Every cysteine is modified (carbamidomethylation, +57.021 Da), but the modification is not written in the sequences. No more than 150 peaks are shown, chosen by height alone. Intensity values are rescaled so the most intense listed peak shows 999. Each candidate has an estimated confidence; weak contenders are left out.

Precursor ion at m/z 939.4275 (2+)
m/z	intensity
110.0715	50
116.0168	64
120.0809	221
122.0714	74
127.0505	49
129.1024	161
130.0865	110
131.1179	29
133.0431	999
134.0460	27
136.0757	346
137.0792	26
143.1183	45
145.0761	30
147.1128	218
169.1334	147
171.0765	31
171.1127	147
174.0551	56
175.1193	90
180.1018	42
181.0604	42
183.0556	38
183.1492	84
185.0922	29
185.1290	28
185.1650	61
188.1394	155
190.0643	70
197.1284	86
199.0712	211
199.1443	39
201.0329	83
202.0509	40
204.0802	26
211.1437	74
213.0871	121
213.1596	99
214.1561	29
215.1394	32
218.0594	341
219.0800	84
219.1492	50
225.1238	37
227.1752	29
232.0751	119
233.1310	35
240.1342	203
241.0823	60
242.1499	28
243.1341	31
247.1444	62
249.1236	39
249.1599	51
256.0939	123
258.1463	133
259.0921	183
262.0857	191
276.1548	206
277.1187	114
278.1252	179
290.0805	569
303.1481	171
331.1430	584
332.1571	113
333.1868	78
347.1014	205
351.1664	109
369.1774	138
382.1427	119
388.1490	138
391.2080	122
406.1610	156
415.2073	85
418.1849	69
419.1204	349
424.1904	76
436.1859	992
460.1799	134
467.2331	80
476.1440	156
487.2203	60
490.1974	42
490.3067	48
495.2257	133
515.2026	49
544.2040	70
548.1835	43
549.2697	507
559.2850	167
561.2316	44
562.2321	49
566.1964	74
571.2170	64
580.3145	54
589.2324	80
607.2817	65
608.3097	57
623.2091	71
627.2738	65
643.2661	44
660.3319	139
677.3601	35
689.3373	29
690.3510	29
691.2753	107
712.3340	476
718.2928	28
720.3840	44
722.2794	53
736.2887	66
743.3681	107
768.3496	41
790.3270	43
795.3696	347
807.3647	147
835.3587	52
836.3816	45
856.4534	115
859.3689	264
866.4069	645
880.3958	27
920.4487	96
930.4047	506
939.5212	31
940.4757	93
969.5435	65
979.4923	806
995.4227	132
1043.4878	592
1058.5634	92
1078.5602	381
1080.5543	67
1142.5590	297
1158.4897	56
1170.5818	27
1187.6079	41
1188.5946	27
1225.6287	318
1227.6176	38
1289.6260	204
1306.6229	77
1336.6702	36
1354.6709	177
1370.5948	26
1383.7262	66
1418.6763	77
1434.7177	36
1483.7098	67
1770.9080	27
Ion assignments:
120.08,imm F
129.10,y1-18
130.09,y1-17
133.04,imm C(cam)
134.05,imm C(cam) iso1
136.08,imm Y
137.08,imm Y iso1
143.12,a2
147.11,y1
171.11,b2
258.15,y2-18
276.15,y2
303.15,a3
331.14,b3
347.10,internal-GCE
382.14,internal-AM[Oxidation]Y
388.15,internal-EEF-18
406.16,internal-EEF
419.12,internal-CEE
424.19,internal-M[Oxidation]YL
436.19,y3
476.14,internal-GCEE
495.23,internal-LAM[Oxidation]Y
549.27,y4
561.23,a5
571.22,b5-18
589.23,b5
712.33,y5
718.29,b6-18
795.37,y6-64
807.36,a7
835.36,b7
859.37,y6
866.41,y7-64
930.40,y7
979.49,y8-64
1043.49,y8
1078.56,y9-64
1142.56,y9
1225.63,y10-64
1289.63,y10
1354.67,y11-64
1418.68,y11
1483.71,y12-64
Call: LGCEEFVLAM[Oxidation]YLCEK 0.99
Modifications: oxidation on M10
Mass error: -0.3 ppm
Backbone bonds with an ion: 13 of 14
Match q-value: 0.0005
Order not fixed by the main ion series: L1-G2

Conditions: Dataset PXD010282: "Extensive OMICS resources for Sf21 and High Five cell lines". Organisms in this study: Spodoptera frugiperda and Trichoplusia ni. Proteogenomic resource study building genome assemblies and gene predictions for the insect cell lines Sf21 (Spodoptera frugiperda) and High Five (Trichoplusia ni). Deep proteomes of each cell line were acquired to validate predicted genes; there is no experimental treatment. Recorded for this sample: strain: Sf21; material: cells; extract: tryptic peptides, high pH reversed-phase prefractionated; method: MaxQuant Andromeda peak list, HCD FTMS. The proteins underwent trypsin digestion. Fragment peaks have been charge-reduced to 1+ wherever their charge could be determined.